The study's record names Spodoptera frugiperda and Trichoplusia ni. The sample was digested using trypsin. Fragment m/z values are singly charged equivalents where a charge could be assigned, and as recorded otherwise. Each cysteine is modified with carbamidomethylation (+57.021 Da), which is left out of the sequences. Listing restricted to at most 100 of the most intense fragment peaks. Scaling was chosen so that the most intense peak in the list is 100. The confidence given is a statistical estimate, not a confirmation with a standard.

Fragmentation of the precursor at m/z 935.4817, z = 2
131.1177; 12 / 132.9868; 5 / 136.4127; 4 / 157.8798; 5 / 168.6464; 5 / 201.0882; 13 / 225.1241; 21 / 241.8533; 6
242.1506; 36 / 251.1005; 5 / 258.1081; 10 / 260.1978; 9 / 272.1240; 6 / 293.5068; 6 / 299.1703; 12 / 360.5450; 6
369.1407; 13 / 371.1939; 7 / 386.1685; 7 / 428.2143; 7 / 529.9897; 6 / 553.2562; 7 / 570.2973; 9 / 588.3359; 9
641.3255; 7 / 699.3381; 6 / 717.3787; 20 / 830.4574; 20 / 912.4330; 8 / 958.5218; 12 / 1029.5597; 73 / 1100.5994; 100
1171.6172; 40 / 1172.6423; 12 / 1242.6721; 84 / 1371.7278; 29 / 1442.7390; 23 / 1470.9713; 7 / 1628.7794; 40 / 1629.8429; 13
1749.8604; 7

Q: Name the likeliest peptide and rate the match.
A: {"LQGEAEAAAAQLEQAELK": 0.99}

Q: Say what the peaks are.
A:
- 260.20: y2
- 588.34: y5
- 717.38: y6
- 830.46: y7
- 958.52: y8
- 1029.56: y9
- 1100.60: y10
- 1171.62: y11
- 1242.67: y12
- 1371.73: y13
- 1442.74: y14
- 242.15: b2
- 299.17: b3
- 428.21: b4
- 699.34: b7
- 912.43: b10
- 225.12: b2-NH3
- 201.09: internal-EA
- 258.11: internal-EQ
- 272.12: internal-AEA
- 371.19: internal-QLE
- 386.17: internal-QGEA

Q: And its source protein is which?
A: Myosin heavy chain, non-muscle isoform X1 (LOC113492215, A0A7E5VAS2, Trichoplusia ni), residues 1282 to 1299.

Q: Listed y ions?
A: y2, y5, y6, y7, y8, y9, y10, y11, y12, y13 and y14.

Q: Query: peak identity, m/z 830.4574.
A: The peak at m/z 830.4574 belongs to y7, i.e. the last 7 residues (LEQAELK), charge 1+.